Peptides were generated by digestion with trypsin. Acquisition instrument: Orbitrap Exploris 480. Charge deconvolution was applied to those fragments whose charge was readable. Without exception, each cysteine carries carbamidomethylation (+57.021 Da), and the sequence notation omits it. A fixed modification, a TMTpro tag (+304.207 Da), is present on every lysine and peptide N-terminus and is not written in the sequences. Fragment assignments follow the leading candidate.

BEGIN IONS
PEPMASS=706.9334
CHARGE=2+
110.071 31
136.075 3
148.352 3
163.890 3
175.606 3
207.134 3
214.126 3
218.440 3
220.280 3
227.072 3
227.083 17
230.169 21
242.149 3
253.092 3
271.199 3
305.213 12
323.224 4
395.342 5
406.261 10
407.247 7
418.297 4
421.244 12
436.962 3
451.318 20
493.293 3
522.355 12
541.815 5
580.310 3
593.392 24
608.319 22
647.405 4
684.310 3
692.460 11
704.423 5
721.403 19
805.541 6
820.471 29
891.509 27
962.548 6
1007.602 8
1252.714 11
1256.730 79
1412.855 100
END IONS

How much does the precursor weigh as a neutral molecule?
1411.852 Da, from (m/z − 1.00728) × 2.

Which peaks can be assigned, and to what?
451.318 [y(1) +K]; 522.355 [y(2) +A]; 593.392 [y(3) +A]; 692.460 [y(4) +V]; 805.541 [y(5) +L]; 1007.602 [y(7) +SD]; 406.261 [b(1) +T]; 493.293 [b(2) +S]; 608.319 [b(3) +D]; 721.403 [b(4) +L]; 820.471 [b(5) +V]; 891.509 [b(6) +A]; 962.548 [b(7) +A]; 1412.855 [parent]; 242.149 [VAA internal]; 305.213 [tag ion]

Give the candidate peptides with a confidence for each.
TSDLVAAK [near certain, 99%]

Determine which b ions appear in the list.
b1, b2, b3, b4, b5, b6 and b7.